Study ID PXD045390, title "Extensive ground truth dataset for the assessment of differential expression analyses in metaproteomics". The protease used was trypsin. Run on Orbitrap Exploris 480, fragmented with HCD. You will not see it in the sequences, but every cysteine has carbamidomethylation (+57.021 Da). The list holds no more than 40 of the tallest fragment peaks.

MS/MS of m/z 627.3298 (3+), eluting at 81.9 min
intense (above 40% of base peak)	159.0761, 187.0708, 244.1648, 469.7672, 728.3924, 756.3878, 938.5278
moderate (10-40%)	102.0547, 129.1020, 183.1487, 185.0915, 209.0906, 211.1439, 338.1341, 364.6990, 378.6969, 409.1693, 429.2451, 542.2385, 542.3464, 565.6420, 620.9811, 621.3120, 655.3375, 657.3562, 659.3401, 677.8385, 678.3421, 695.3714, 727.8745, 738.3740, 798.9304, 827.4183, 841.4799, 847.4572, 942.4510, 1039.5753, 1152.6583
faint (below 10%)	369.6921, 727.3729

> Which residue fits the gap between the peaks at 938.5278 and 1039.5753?
The spacing comes out at 101.0475. That corresponds to threonine (T), residue mass 101.0477.

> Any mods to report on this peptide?
No, none.

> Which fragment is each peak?
y2 +PK 244.1648, y4 +NA 429.2451, y6 +DL 657.3562, y7 +A 728.3924, y7²⁺ 364.6990, y8 +L 841.4799, y9 +P 938.5278, y9²⁺ 469.7672, y10 +T 1039.5753, y11 +L 1152.6583, y15²⁺ 798.9304, y16²⁺ +P 847.4572, b2 +DA 187.0708, b9 942.4510, y1-H2O 129.1020, a2 159.0761, int PL-CO 183.1487, int PS 185.0915, int PL 211.1439, int PSNDKL 655.3375

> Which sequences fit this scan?
DAPSNDKLTPLADLNAPK
P(correct): 99%

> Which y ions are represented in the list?
y2, y4, y6, y7, y8, y9, y10, y11, y15 and y16.

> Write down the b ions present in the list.
b2 and b9.

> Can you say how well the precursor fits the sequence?
From the calculated m/z, 627.3302, an error of -0.6 ppm follows.

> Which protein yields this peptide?
Iron(III)-binding periplasmic protein (fbpA, Q1MAH1, Rhizobium johnstonii), residues 302 to 319 (not unique: other genes encoding it, 10).